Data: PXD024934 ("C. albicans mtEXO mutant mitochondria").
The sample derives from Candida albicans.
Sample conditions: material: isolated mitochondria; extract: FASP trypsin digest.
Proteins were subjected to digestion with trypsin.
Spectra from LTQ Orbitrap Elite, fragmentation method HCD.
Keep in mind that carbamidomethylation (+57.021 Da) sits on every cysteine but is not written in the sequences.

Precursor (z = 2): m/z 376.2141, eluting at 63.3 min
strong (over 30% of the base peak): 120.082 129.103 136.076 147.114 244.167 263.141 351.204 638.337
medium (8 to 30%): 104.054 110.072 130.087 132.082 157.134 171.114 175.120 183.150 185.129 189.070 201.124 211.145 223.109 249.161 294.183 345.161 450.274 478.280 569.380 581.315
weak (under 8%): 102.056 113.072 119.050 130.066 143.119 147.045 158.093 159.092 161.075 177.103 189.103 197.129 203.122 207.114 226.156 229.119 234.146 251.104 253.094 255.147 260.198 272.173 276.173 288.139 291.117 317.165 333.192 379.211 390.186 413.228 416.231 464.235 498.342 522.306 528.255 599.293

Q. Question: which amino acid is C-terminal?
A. Lysine (K)

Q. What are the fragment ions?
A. 147.114: y1 +K, 294.183: y2 +F, 351.204: y3 +G, 450.274: y4 +V, 581.315: y5 +M, 638.337: y6 +G, 171.114: b2 +IG, 129.103: y1-H2O, 130.087: y1-NH3, 276.173: y2-H2O, 333.192: y3-H2O, 143.119: a2, 288.139: internal GMV, 345.161: internal GMVG, 104.054: M immonium, 120.082: F immonium

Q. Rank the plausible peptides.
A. IGMVGFK
Confidence in the match: 0.99

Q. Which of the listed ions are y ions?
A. y1, y2, y3, y4, y5 and y6.